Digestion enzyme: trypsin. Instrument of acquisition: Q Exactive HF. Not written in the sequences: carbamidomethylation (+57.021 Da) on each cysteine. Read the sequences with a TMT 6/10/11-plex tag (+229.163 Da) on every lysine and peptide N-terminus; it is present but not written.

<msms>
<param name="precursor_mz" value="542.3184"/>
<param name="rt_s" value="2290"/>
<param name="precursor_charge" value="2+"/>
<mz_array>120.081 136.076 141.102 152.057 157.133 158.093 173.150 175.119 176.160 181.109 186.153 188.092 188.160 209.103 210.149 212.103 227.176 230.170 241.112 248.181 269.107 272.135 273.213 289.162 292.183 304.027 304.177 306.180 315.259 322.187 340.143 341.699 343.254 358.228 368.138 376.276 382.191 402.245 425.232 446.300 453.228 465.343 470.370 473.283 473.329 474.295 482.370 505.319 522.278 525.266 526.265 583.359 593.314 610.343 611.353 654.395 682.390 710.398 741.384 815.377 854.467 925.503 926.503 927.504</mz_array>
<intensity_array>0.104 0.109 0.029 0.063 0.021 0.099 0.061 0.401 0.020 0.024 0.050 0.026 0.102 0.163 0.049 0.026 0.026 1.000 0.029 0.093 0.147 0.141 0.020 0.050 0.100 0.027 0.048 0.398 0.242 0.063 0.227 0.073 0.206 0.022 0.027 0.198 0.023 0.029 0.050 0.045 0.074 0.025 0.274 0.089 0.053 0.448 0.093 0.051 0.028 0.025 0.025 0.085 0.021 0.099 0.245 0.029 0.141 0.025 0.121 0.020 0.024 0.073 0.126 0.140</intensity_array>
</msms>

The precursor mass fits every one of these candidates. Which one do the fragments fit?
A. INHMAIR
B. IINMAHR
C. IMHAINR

C

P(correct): 0.99
Assignments:
mz,ion
158.093,y(1)-17
175.119,y(1)
230.170,cleaved tag
272.135,y(2)-17
289.162,y(2)
315.259,a(1)
322.187,int(HAI)
340.143,int(MHA)
341.699,b(4)(2+)
343.254,b(1)
402.245,y(3)
446.300,a(2)
453.228,int(MHAI)
473.283,y(4)
474.295,b(2)
583.359,a(3)
593.314,y(5)-17
610.343,y(5)
611.353,b(3)
654.395,a(4)
682.390,b(4)
741.384,y(6)